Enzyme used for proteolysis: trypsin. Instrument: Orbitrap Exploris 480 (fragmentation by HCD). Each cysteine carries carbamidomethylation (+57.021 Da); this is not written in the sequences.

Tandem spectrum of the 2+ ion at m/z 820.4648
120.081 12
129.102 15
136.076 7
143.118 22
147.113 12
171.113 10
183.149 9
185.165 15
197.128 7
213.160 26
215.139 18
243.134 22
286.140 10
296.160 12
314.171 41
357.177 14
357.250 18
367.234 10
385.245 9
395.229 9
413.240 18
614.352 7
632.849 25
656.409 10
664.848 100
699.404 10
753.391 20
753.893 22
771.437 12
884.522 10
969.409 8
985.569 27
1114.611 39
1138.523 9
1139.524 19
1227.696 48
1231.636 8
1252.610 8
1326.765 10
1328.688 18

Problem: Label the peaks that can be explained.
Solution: y1 147.113, y3 357.250, y6 656.409, y7 771.437, y8 884.522, y9 985.569, y10 1114.611, y11 1227.696, y11++ 614.352, y12 1326.765, y13++ 699.404, b2 243.134, b3 314.171, b4 413.240, y1-H2O 129.102, b3-H2O 296.160, b4-H2O 395.229, a2 215.139, a4 385.245, int. AV-CO 143.118, int. AV 171.113, int. VL-CO 185.165, int. VL 213.160

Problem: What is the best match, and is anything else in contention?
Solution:
1. ELAVLETLDNGKPIK	high

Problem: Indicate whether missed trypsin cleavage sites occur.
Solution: Zero.

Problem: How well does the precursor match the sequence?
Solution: Computed m/z 820.4669, giving -2.6 ppm error.